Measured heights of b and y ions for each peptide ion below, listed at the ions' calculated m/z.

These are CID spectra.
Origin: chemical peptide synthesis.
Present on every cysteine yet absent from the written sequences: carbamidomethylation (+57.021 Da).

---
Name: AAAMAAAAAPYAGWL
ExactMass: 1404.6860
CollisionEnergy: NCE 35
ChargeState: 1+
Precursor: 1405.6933
ions:
  416.1962: 67  # b(5)
  446.2398: 85  # y(4)
  487.2333: 244  # b(6)
  558.2704: 707  # b(7)
  609.3031: 28  # y(5)
  629.3076: 2153  # b(8)
  700.3447: 3298  # b(9)
  706.3559: 8393  # y(6)
  777.3930: 2942  # y(7)
  797.3975: 109  # b(10)
  848.4301: 914  # y(8)
  919.4672: 820  # y(9)
  960.4608: 1835  # b(11)
  990.5043: 662  # y(10)
  1031.4979: 2575  # b(12)
  1061.5415: 876  # y(11)
  1088.5193: 1684  # b(13)
  1192.5819: 261  # y(12)
  1263.6190: 323  # y(13)
  1274.5986: 9999  # b(14)
  1334.6561: 12  # y(14)

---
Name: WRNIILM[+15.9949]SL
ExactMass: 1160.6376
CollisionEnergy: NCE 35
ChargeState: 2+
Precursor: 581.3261
ions:
  219.1339: 2695  # y(2)
  342.2030: 117  # b(5)^2+
  343.1877: 720  # b(2)
  366.1693: 3576  # y(3)
  398.7451: 100  # b(6)^2+
  457.2306: 254  # b(3)
  472.2628: 2629  # b(7)^2+
  479.2534: 5776  # y(4)
  488.2864: 138  # y(8)^2+
  515.7787: 4521  # b(8)^2+
  570.3147: 2164  # b(4)
  592.3375: 756  # y(5)
  683.3987: 9999  # b(5)
  705.4215: 71  # y(6)
  796.4828: 6928  # b(6)
  819.4645: 565  # y(7)
  943.5182: 6655  # b(7)
  975.5656: 102  # y(8)
  1030.5503: 501  # b(8)

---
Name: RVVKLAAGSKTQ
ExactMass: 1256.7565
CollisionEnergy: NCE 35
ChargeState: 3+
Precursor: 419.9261
ions:
  128.5920: 12  # b(2)^2+
  147.0764: 640  # y(1)
  178.1263: 11  # b(3)^2+
  188.6132: 33  # y(3)^2+
  232.1292: 40  # y(4)^2+
  242.1737: 179  # b(4)^2+
  248.1241: 865  # y(2)
  256.1768: 578  # b(2)
  260.6399: 229  # y(5)^2+
  296.1585: 414  # y(6)^2+
  298.7158: 4497  # b(5)^2+
  331.6770: 643  # y(7)^2+
  334.2343: 5151  # b(6)^2+
  369.7529: 2014  # b(7)^2+
  376.2191: 564  # y(3)
  388.2191: 827  # y(8)^2+
  398.2636: 251  # b(8)^2+
  441.7796: 514  # b(9)^2+
  452.2665: 211  # y(9)^2+
  463.2511: 1247  # y(4)
  483.3402: 7724  # b(4)
  505.8271: 5039  # b(10)^2+
  520.2725: 9999  # y(5)
  551.3350: 255  # y(11)^2+
  556.3510: 2430  # b(11)^2+
  591.3097: 9516  # y(6)
  596.4243: 2422  # b(5)
  662.3468: 4274  # y(7)
  667.4614: 407  # b(6)
  738.4985: 148  # b(7)
  775.4308: 429  # y(8)
  795.5200: 114  # b(8)
  882.5519: 120  # b(9)
  903.5258: 19  # y(9)
  1002.5942: 9  # y(10)
  1010.6469: 2  # b(10)

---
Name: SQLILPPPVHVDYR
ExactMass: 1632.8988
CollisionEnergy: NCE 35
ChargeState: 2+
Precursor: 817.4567
ions:
  329.1819: 990  # b(3)
  338.1823: 773  # y(2)
  442.2660: 1383  # b(4)
  443.2325: 228  # y(7)^2+
  453.2092: 1066  # y(3)
  540.2853: 975  # y(9)^2+
  552.2776: 78  # y(4)
  555.3501: 1379  # b(5)
  591.3557: 18  # b(11)^2+
  596.8273: 344  # y(10)^2+
  652.4028: 347  # b(6)
  653.3693: 216  # y(11)^2+
  689.3365: 184  # y(5)
  709.9114: 288  # y(12)^2+
  730.4008: 72  # b(13)^2+
  749.4556: 70  # b(7)
  846.5084: 17  # b(8)
  885.4577: 185  # y(7)
  945.5768: 61  # b(9)
  982.5105: 555  # y(8)
  1079.5632: 9999  # y(9)
  1082.6357: 65  # b(10)
  1181.7041: 68  # b(11)
  1192.6473: 1250  # y(10)
  1296.7311: 779  # b(12)
  1305.7313: 189  # y(11)
  1418.8154: 25  # y(12)
  1459.7944: 65  # b(13)

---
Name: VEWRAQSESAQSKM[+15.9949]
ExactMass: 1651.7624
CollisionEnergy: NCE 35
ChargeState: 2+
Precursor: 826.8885
ions:
  294.1482: 233  # y(2)
  381.1802: 1099  # y(3)
  415.1976: 135  # b(3)
  506.2242: 139  # y(9)^2+
  509.2388: 209  # y(4)
  537.2542: 73  # b(9)^2+
  571.2987: 948  # b(4)
  580.2759: 445  # y(5)
  636.8020: 278  # b(11)^2+
  642.3358: 776  # b(5)
  667.3079: 1405  # y(6)
  712.8330: 9999  # y(12)^2+
  744.3655: 1691  # b(13)^2+
  770.3944: 2015  # b(6)
  777.3543: 744  # y(13)^2+
  857.4265: 598  # b(7)
  883.3826: 1011  # y(8)
  986.4690: 3210  # b(8)
  1011.4412: 150  # y(9)
  1073.5011: 1232  # b(9)
  1082.4783: 181  # y(10)
  1144.5382: 1952  # b(10)
  1238.5793: 60  # y(11)
  1272.5967: 4292  # b(11)
  1359.6288: 1817  # b(12)
  1424.6587: 51  # y(12)
  1487.7238: 984  # b(13)

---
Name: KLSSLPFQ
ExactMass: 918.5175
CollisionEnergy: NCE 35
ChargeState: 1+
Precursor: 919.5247
ions:
  294.1448: 332  # y(2)
  329.2183: 277  # b(3)
  391.1976: 3823  # y(3)
  416.2504: 197  # b(4)
  504.2816: 901  # y(4)
  529.3344: 9999  # b(5)
  591.3137: 244  # y(5)
  626.3872: 464  # b(6)
  678.3457: 418  # y(6)
  773.4556: 4614  # b(7)
  791.4298: 1396  # y(7)

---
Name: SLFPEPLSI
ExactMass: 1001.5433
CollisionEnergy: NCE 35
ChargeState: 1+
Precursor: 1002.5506
ions:
  332.2180: 48  # y(3)
  348.1918: 107  # b(3)
  429.2708: 4187  # y(4)
  445.2445: 58  # b(4)
  558.3134: 358  # y(5)
  574.2871: 588  # b(5)
  655.3661: 9999  # y(6)
  671.3399: 130  # b(6)
  784.4240: 2727  # b(7)
  802.4345: 3523  # y(7)
  871.4560: 2389  # b(8)
  915.5186: 12  # y(8)

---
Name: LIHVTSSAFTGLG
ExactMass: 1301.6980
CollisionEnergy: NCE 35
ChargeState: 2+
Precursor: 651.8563
ions:
  189.1234: 47  # y(2)
  227.1754: 40  # b(2)
  246.1448: 245  # y(3)
  347.1925: 665  # y(4)
  364.2343: 91  # b(3)
  369.7109: 2  # b(7)^2+
  405.2294: 2  # b(8)^2+
  463.3027: 182  # b(4)
  478.7636: 44  # b(9)^2+
  494.2609: 486  # y(5)
  529.2875: 232  # b(10)^2+
  538.7722: 27  # y(11)^2+
  557.7982: 3652  # b(11)^2+
  564.3504: 505  # b(5)
  565.2980: 174  # y(6)
  614.3402: 9999  # b(12)^2+
  738.4145: 102  # b(7)
  739.3621: 157  # y(8)
  809.4516: 549  # b(8)
  840.4098: 160  # y(9)
  939.4782: 73  # y(10)
  956.5200: 1559  # b(9)
  1057.5676: 1515  # b(10)
  1076.5371: 35  # y(11)
  1114.5891: 1997  # b(11)
  1189.6212: 3  # y(12)
  1227.6732: 5  # b(12)

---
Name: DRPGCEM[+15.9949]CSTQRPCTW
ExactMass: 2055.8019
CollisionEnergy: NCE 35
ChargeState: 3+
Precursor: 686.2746
ions:
  205.0972: 298  # y(1)
  272.1353: 912  # b(2)
  293.6237: 15  # b(5)^2+
  306.1448: 535  # y(2)
  358.1451: 46  # b(6)^2+
  360.1683: 47  # y(5)^2+
  369.1881: 63  # b(3)
  424.1976: 120  # y(6)^2+
  426.2096: 93  # b(4)
  431.6628: 539  # b(7)^2+
  466.1755: 162  # y(3)
  474.7214: 197  # y(7)^2+
  511.6781: 1149  # b(8)^2+
  518.2375: 162  # y(8)^2+
  555.1941: 1037  # b(9)^2+
  563.2283: 3117  # y(4)
  586.2402: 402  # b(5)
  598.2528: 488  # y(9)^2+
  605.7179: 1394  # b(10)^2+
  669.7472: 1835  # b(11)^2+
  671.7705: 613  # y(10)^2+
  715.2828: 389  # b(6)
  719.3293: 1326  # y(5)
  736.2918: 232  # y(11)^2+
  747.7978: 9999  # b(12)^2+
  796.3242: 303  # b(13)^2+
  844.8178: 97  # y(13)^2+
  847.3879: 1153  # y(6)
  862.3182: 422  # b(7)
  876.3395: 3266  # b(14)^2+
  893.3442: 5014  # y(14)^2+
  926.8633: 8002  # b(15)^2+
  948.4356: 690  # y(7)
  971.3948: 30  # y(15)^2+
  1022.3489: 206  # b(8)
  1035.4677: 356  # y(8)
  1109.3809: 74  # b(9)
  1195.4983: 129  # y(9)
  1210.4286: 68  # b(10)
  1338.4872: 7  # b(11)
  1342.5337: 12  # y(10)

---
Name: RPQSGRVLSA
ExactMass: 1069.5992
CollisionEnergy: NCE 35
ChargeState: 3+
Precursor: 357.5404
ions:
  177.0870: 2502  # y(2)
  235.1295: 403  # b(4)^2+
  254.1611: 2075  # b(2)
  263.6403: 105  # b(5)^2+
  273.1739: 44  # y(5)^2+
  290.1711: 131  # y(3)
  301.6847: 189  # y(6)^2+
  382.2197: 150  # b(3)
  391.2250: 1081  # b(7)^2+
  409.2299: 2412  # y(8)^2+
  447.7670: 9086  # b(8)^2+
  491.2831: 9999  # b(9)^2+
  545.3406: 160  # y(5)
  602.3621: 209  # y(6)
  689.3940: 399  # y(7)

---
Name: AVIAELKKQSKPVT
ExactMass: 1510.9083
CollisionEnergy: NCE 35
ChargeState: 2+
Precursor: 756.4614
ions:
  284.1969: 108  # b(3)
  316.1867: 2027  # y(3)
  355.2340: 172  # b(4)
  363.2314: 18  # b(7)^2+
  394.2372: 77  # y(7)^2+
  427.2789: 98  # b(8)^2+
  444.2816: 416  # y(4)
  458.2847: 7  # y(8)^2+
  484.2766: 684  # b(5)
  491.3082: 45  # b(9)^2+
  514.8268: 424  # y(9)^2+
  531.3137: 389  # y(5)
  534.8242: 89  # b(10)^2+
  579.3481: 285  # y(10)^2+
  597.3607: 765  # b(6)
  598.8717: 4191  # b(11)^2+
  614.8666: 494  # y(11)^2+
  647.3981: 774  # b(12)^2+
  659.3723: 529  # y(6)
  671.4086: 1455  # y(12)^2+
  696.9323: 9999  # b(13)^2+
  720.9429: 415  # y(13)^2+
  725.4556: 5566  # b(7)
  787.4672: 1410  # y(7)
  853.5505: 854  # b(8)
  915.5622: 934  # y(8)
  981.6091: 859  # b(9)
  1028.6462: 616  # y(9)
  1068.6411: 807  # b(10)
  1157.6888: 376  # y(10)
  1196.7361: 4426  # b(11)
  1228.7260: 381  # y(11)
  1341.8101: 102  # y(12)